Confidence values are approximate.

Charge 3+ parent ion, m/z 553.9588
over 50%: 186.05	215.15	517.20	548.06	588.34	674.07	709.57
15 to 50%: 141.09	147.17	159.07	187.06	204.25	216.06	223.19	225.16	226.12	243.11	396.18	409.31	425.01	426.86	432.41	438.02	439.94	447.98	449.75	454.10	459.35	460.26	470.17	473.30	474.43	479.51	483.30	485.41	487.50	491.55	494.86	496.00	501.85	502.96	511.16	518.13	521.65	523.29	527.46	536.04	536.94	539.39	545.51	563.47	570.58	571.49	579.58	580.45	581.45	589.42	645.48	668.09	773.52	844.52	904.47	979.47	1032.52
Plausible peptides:
- ELAGKESTAGKAGTSPR (prob. 0.99)
Calculated mass: 1658.8588 Da
Intensity explained: 41%
Protein: Junctional sarcoplasmic reticulum protein 1 (Jsrp1, Q3MI48)
Position in protein: 73-89
Neutral mass: 1658.855 Da
Fragment matches: {"517.20": "y5", "588.34": "y6 +A", "773.52": "y8 +GK", "844.52": "y9 +A", "1032.52": "y11 +ST", "581.45": "y12++ +E", "645.48": "y13++ +K", "674.07": "y14++ +G", "449.75": "y14+++", "709.57": "y15++ +A", "511.16": "y16+++ +L", "243.11": "b2 +EL", "225.16": "b2-H2O", "563.47": "b12-H2O++", "215.15": "a2", "548.06": "prec-H2O+++", "589.42": "y6 iso1"}

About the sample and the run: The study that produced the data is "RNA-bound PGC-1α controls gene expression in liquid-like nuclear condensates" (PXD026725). The biological material was derived from Mus musculus. The digesting enzyme was trypsin. The fragment scans are low resolution (about ±0.5 m/z).